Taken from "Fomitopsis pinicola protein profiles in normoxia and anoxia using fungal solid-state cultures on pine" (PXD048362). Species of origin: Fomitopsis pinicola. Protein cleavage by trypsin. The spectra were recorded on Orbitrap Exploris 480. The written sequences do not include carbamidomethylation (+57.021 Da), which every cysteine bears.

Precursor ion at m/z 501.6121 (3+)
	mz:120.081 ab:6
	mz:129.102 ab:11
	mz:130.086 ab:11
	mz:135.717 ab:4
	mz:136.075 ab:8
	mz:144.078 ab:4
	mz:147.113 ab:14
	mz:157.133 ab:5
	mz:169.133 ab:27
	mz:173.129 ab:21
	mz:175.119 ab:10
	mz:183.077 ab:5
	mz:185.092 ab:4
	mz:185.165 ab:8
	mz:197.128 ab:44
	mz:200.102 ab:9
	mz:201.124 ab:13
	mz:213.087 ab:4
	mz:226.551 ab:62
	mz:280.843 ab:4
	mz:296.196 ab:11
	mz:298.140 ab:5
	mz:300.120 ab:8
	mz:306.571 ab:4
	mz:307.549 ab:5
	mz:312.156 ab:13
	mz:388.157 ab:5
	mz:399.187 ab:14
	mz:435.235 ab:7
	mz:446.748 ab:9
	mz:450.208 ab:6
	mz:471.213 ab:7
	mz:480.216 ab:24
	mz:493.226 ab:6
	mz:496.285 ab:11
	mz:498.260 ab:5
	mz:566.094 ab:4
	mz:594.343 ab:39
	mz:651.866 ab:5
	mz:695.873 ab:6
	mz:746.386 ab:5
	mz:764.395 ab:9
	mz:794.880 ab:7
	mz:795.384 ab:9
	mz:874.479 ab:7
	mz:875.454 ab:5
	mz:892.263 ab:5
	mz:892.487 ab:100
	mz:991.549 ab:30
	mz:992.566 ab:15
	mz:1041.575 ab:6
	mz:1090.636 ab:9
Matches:
* ISDPVVPYRETVK, very high
Modified residues: none
Molecular formula: C68H111N17O21
Calculated mass: 1501.8140 Da
Mass error: +0.3 ppm
Explained intensity: 64%
Bond coverage: 6 of 12
Neutral mass: 1501.814 Da
Order not shown by the fragments: I1-S2, P7-V12
Peaks accounted for: y1-H2O at 129.10; y1-NH3 at 130.09; imm. Y at 136.08; y1 at 147.11; internal PV-CO at 169.13; a2 at 173.13; internal DP-CO at 185.09; internal PV at 197.13; b2 at 201.12; internal DP at 213.09; internal PVV at 296.20; b3-H2O at 298.14; internal SDP at 300.12; internal DPV at 312.16; internal SDPV at 399.19; y7++ at 446.75; y8++ at 496.29; y10++ at 594.34; y11++ at 651.87; internal PYRETV at 746.39; y7-H2O at 874.48; y7-NH3 at 875.45; y7 at 892.49; y8 at 991.55; y9 at 1090.64